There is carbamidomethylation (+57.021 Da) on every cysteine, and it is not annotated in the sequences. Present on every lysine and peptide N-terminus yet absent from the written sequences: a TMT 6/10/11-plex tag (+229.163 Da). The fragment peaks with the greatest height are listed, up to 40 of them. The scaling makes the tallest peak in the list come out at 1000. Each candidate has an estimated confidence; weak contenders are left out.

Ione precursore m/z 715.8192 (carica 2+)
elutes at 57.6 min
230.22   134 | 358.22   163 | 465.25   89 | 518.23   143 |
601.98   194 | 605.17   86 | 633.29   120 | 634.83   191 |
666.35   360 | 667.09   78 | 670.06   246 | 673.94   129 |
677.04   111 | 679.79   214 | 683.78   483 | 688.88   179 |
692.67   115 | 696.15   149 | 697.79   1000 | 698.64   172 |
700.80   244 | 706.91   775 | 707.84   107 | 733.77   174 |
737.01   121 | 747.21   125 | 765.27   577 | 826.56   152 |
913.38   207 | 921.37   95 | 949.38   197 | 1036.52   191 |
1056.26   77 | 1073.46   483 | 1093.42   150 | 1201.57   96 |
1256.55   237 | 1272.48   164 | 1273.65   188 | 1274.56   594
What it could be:
* QCSCPSSGYR: 0.99
PTMs: only the fixed ones | Precursor mass error: -3.0 ppm | Share of listed intensity explained: 42% | Cleavages seen: 8 of 9 | Organism: Rattus norvegicus | Observed mass: 1429.624 Da | Termini: one end was not made by the enzyme | Stretches of unproven order: P5-S6
Ion assignments: 358.22 = b1; 465.25 = y4-NH3; 518.23 = b2; 605.17 = b3; 666.35 = y6; 706.91 = precursor-H2O(2+); 747.21 = b4-H2O; 765.27 = b4; 913.38 = y8; 921.37 = a6; 949.38 = b6; 1036.52 = b7; 1056.26 = y9-NH3; 1073.46 = y9; 1093.42 = b8; 1256.55 = b9

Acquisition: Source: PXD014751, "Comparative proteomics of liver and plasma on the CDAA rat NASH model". Biological source: Rattus norvegicus. Sample conditions: strain: Han Wistar (RjHan:WI); time: 12 weeks on diet; diet: CDAA and CSAA animals mixed in one TMT plex. Protease used: trypsin. MS instrument: Orbitrap Fusion Lumos | fragmentation: CID. MS2 resolution: low (0.5 m/z tolerance).